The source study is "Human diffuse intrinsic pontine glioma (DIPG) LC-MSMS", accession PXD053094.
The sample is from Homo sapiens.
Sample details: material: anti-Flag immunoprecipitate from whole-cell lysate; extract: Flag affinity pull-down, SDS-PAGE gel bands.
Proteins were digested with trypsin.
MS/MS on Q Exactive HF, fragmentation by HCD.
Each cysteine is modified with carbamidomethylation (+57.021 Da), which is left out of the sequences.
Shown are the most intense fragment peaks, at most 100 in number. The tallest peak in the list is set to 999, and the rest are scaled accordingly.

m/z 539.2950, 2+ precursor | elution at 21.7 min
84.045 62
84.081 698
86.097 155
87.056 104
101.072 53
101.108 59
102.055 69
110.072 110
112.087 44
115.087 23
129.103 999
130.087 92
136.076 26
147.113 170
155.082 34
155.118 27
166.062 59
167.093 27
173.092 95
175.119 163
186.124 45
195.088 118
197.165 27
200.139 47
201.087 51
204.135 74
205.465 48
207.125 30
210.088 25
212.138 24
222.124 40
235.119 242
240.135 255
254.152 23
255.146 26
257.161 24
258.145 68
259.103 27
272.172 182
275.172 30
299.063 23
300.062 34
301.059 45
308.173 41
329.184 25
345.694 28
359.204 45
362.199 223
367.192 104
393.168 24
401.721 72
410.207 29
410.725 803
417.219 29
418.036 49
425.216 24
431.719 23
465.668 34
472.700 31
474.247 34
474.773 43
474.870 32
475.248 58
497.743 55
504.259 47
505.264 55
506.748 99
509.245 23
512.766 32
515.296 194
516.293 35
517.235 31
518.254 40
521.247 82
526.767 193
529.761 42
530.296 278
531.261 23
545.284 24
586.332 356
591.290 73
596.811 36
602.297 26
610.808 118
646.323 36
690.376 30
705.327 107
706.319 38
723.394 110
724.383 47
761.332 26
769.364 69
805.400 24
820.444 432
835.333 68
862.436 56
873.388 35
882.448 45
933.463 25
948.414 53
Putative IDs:
1. EKPHAGVSPR, 99%
Elemental formula: C46H76N16O14
Theoretical neutral mass: 1076.5727 Da
Precursor error: +2.6 ppm
Backbone bonds with an ion: 8 of 9
Order not shown by the fragments: G6-V7
Fragment assignments: 84.045 -> immonium E-H2O | 84.081 -> immonium K-NH3 | 101.108 -> immonium K | 102.055 -> a1 | 110.072 -> immonium H | 112.087 -> immonium R-NH3 | 175.119 -> y1 | 240.135 -> b2-H2O | 255.146 -> y2-NH3 | 258.145 -> b2 | 272.172 -> y2 | 359.204 -> y3 | 362.199 -> y7++ | 401.721 -> y8-H2O++ | 410.725 -> y8++ | 474.247 -> b4-H2O | 474.773 -> y9++ | 515.296 -> y5 | 545.284 -> b5-H2O | 586.332 -> y6 | 723.394 -> y7 | 820.444 -> y8